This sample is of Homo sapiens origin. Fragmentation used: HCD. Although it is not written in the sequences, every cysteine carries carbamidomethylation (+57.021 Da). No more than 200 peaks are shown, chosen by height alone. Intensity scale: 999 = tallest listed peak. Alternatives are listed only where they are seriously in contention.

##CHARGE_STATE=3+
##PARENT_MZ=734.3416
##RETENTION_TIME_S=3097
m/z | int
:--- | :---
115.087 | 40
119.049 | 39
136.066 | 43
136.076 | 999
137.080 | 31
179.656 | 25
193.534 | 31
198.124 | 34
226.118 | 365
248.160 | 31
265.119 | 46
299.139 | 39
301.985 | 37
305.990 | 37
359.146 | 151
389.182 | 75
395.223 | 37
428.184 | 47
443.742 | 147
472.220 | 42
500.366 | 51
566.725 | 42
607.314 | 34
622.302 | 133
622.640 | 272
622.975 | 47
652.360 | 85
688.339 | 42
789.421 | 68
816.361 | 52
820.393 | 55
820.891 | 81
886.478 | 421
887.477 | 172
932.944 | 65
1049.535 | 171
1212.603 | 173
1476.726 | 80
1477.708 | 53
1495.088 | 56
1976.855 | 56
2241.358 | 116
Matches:
1. [Acetyl]-MYPQYTYYYPHYLQTK [0.99]
Chemical formula: C107H141N21O28S
Precursor error: +2.5 ppm
Organism: Homo sapiens
Order not fixed by the main ion series: M1-Y2, P3-Q4, Y12-Q14, T15-K16
Peaks accounted for: 136.076 is imm(Y), 137.080 is imm(Y) isotope, 198.124 is PQ-CO internal, 226.118 is PQ internal, 248.160 is y2, 265.119 is YT internal, 389.182 is YPQ internal, 395.223 is y6++, 428.184 is YTY internal, 443.742 is y7++, 622.302 is y14+++, 622.640 is y14+++ isotope, 622.975 is y14+++ 2nd isotope, 652.360 is y5, 688.339 is y10++, 789.421 is y6, 820.393 is y12++, 820.891 is y12++ isotope, 886.478 is y7, 887.477 is y7 isotope, 932.944 is y14++, 1049.535 is y8, 1212.603 is y9, 1476.726 is y11